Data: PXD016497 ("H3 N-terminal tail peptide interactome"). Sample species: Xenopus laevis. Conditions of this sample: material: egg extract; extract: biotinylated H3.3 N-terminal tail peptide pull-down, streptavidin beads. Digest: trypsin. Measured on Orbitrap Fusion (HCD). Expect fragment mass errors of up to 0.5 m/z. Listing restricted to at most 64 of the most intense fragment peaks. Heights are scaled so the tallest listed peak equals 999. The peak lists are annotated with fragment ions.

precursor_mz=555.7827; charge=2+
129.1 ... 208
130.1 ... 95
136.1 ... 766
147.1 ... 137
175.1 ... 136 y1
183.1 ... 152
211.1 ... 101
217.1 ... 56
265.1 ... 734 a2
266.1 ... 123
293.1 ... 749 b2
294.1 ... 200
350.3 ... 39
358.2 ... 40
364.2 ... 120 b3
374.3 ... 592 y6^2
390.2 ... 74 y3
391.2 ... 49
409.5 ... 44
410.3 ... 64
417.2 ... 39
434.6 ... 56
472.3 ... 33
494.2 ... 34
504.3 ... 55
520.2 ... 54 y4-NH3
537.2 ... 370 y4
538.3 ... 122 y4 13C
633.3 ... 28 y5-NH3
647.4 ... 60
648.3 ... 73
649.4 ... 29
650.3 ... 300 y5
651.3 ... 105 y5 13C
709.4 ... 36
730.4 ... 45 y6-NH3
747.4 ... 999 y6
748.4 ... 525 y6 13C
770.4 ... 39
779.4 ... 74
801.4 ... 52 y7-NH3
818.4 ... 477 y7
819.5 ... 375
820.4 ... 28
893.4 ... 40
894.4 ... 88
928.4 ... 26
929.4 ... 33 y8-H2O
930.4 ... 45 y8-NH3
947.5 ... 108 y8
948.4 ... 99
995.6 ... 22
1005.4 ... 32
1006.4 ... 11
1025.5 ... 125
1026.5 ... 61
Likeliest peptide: YEAPLFNTR
Est. probability: 99%
Other contenders: none
Modifications: none
Chemical formula: C51H75N13O15
Monoisotopic mass: 1109.5506 Da
Backbone bonds with an ion: 7 of 8
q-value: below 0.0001
Protein match: NADH-ubiquinone oxidoreductase 75 kDa subunit, mitochondrial (ndufs1.L, A0A8J0TIW2)
Residues: 415-423
Taxon: Xenopus laevis